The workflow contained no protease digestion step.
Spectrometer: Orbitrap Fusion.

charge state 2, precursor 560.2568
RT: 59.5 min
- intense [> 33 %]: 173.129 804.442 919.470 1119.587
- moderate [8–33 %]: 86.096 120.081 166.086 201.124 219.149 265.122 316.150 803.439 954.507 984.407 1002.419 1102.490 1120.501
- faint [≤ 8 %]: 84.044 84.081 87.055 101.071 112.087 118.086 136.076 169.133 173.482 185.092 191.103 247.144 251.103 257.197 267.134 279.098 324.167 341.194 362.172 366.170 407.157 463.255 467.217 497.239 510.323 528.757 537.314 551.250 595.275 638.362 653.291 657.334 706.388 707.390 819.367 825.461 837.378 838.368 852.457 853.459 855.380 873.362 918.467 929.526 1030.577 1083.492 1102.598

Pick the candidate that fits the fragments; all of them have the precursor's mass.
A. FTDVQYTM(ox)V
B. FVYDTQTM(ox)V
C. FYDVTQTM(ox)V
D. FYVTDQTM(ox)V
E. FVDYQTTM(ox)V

FVDYQTTM(ox)V, candidate E. b and y ions that find a matching peak: 5 for A, 8 for B, 6 for C, 5 for D and 11 for E.

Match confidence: 99%
Fragment annotation: 84.044 = Q-NH3 immonium, 101.071 = Q immonium, 118.086 = y1, 120.081 = F immonium, 136.076 = Y immonium, 219.149 = a2, 247.144 = b2, 265.122 = y2, 362.172 = b3, 366.170 = y3, 407.157 = internal DYQ, 467.217 = y4, 551.250 = parent-H2O++, 595.275 = y5, 653.291 = b5, 837.378 = b7-H2O, 838.368 = b7-NH3, 855.380 = b7, 873.362 = y7, 984.407 = b8-H2O, 1002.419 = b8
Probable second peptide in the scan: SLDPSRPVTF, 2+, precursor 559.80. Ions: 166.086 = y1, 201.124 = b2, 267.134 = y2, 316.150 = b3, 463.255 = y4, 706.388 = y6, 803.439 = y7, 852.457 = b8, 918.467 = y8